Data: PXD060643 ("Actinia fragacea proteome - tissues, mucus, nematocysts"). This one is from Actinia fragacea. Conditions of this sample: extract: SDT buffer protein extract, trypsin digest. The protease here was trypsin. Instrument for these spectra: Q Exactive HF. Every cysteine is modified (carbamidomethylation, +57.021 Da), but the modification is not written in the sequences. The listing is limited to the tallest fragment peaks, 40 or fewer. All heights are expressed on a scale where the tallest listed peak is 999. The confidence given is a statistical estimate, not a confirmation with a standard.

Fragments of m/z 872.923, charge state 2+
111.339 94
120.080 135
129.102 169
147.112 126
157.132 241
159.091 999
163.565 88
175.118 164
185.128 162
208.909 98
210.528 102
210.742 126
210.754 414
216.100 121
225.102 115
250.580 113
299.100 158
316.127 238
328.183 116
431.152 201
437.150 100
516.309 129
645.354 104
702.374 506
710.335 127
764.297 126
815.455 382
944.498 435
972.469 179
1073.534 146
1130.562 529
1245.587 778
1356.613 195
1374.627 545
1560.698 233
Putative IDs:
1. AIWEDGEELGEEVLR	near certain
PTMs: none | Formula: C76H117N19O28 | Calculated mass: 1743.8315 Da | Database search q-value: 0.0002 | Source protein: 26S proteasome regulatory subunit 6A-B (LOC116301802, A0A6P8IK18) | Residues: 9-23 | Neutral mass: 1743.831 Da
Peak annotations: imm(W) = 159.091, y11 = 1245.587, y12 = 1374.627, y10 = 1130.562, y6 = 702.374, y8 = 944.498, y7 = 815.455, a2 = 157.132, int(WE) = 316.127, y13 = 1560.698, int(WED) = 431.152, y12-H2O = 1356.613, y1 = 175.118, b2 = 185.128, y9 = 1073.534, y4 = 516.309, y5 = 645.354